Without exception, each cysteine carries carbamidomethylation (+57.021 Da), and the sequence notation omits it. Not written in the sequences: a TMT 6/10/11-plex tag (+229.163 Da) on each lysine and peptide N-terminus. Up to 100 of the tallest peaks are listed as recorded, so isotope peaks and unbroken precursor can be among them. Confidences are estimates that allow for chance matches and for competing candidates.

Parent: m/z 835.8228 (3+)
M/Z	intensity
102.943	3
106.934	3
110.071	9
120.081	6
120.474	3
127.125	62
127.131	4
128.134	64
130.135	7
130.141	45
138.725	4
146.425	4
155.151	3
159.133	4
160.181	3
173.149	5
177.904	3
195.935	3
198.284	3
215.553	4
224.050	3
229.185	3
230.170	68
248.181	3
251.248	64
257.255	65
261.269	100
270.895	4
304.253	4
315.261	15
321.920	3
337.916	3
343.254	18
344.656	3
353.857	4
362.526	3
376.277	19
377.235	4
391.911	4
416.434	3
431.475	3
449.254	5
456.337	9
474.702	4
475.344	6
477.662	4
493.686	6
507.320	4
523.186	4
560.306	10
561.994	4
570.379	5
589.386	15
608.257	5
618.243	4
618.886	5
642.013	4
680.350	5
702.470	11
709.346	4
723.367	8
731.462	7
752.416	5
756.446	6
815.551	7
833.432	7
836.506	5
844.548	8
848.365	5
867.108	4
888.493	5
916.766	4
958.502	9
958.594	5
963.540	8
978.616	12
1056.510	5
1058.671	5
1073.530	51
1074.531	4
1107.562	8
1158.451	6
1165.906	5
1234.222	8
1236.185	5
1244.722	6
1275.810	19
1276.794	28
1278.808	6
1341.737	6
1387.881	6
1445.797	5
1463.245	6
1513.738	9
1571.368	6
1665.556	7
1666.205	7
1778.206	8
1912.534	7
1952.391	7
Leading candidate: IINADSDDPKYIINVK [confident]
Modifications: only the fixed ones
Chemical formula: C105[13C]12H192N23[15N]3O33
Calculated mass: 2504.4459 Da
Backbone bonds with an ion: 12 of 15
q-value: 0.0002
Protein match: 26S proteasome regulatory subunit 7 (MGAL_10B022921, A0A8B6D816)
Position in protein: 103-118
Organism: Mytilus galloprovincialis
Annotated peaks: 127.125: reporter ion, 127.131: reporter ion, 128.134: reporter ion, 130.135: reporter ion, 130.141: reporter ion, 230.170: intact tag, 315.261: a1, 343.254: b1, 376.277: y1, 456.337: b2, 475.344: y2, 570.379: b3, 589.386: y3, 702.470: y4, 731.462: int. PKYI, 756.446: b5, 815.551: y5, 844.548: int. PKYII, 958.502: b7, 958.594: int. PKYIIN, 978.616: y6, 1056.510: b8-NH3, 1073.530: b8, 1074.531: b8 13C

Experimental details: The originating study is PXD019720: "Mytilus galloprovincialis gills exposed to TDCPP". Derived from Mytilus galloprovincialis. Sample conditions: run type: fraction series; material: gills; mixed conditions: control, solvent control (acetone) and TDCPP 10 µg/L at 7 and 28 days; extract: high pH reversed-phase peptide fraction; fraction: fraction 6. Peptides were produced with trypsin as the protease. Instrument of acquisition: LTQ Orbitrap Elite.